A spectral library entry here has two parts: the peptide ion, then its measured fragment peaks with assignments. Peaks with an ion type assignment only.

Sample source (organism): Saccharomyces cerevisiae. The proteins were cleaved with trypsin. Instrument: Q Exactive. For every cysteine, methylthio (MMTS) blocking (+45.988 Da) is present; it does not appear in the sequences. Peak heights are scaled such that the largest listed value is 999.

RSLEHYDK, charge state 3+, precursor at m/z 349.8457
#1 74.061;45 y1++
#2 84.045;240 imm. E-H2O
#3 84.081;999 imm. K-NH3
#4 86.097;456 imm. L/I
#5 88.040;54 imm. D
#6 102.055;292 imm. E
#7 110.072;914 imm. H
#8 129.103;368 y1-H2O
#9 130.087;223 y1-NH3
#10 136.076;460 imm. Y
#11 147.113;304 y1
#12 244.140;41 b2
#13 262.139;60 y2
#14 301.128;62 internal HY
#15 312.166;190 b5++
#16 329.230;123 a3
#17 357.224;205 b3
#18 425.203;144 y3
#19 451.211;145 b7++
#20 458.272;181 a4
#21 486.267;541 b4
#22 623.325;218 b5
Confidence in the match: 0.99